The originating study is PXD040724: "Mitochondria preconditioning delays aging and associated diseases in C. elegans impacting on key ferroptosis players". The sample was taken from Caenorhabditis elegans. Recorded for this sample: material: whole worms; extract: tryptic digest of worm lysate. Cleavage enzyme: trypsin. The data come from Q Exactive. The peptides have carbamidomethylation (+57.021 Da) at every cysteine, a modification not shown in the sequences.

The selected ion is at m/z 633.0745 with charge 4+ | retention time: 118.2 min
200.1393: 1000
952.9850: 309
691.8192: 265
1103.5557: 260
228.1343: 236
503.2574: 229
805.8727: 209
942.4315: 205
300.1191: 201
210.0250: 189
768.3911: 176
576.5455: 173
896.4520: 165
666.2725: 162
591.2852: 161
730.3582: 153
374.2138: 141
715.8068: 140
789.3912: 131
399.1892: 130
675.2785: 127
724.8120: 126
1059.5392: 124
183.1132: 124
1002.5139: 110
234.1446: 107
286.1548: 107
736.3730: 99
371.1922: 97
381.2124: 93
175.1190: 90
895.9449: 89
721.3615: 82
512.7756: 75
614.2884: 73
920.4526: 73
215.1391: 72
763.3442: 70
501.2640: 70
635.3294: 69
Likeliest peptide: NIPSDVINVHLQEKPDWYFSK
Conf.: highly likely
Lower-ranked matches: none in contention
Mods: none
Cleavages seen: 9 of 20
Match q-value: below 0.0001
Source protein: Glutathione S-transferase omega (C02D5.4, D7SFI3)
Location: 49-69
Precursor neutral mass: 2528.269 Da
Explained peaks: 234.1446 (y2), 381.2124 (y3), 730.3582 (y5), 942.4315 (y7), 789.3912 (y12++), 895.9449 (y14++), 635.3294 (y15+++), 1059.5392 (y17++), 228.1343 (b2), 591.2852 (y9-H2O++), 200.1393 (a2), 300.1191 (PSD internal), 371.1922 (LQE internal), 399.1892 (PSDV internal), 896.4520 (y14++ M+1)